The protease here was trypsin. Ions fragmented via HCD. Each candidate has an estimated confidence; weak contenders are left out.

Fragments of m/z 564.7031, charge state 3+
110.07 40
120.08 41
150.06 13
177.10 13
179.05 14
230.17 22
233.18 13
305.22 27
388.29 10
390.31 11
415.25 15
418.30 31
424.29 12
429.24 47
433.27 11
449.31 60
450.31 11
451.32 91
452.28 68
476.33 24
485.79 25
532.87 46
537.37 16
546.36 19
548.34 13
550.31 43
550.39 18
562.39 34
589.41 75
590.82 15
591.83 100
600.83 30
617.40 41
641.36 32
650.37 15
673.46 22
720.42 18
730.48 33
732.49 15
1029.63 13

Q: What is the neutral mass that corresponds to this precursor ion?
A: 1691.087 Da; that is (m/z − 1.00728) times 3.

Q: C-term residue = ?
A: Lysine, symbol K.

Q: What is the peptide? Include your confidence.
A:
- [TMTpro]-QLAILADLVK[TMTpro], probability 99%

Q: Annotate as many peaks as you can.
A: 305.22 is cleaved tag, 433.27 is b1, 451.32 is y1, 546.36 is b2, 550.39 is y2, 617.40 is b3, 730.48 is b4, 1029.63 is b7

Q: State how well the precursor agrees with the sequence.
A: The m/z calculates to 564.7020, so the error is +1.9 ppm.

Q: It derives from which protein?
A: Ectonucleoside triphosphate diphosphohydrolase 7 (ENTPD7, Q9NQZ7), residues 185 to 194.

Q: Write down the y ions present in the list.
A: y1 and y2.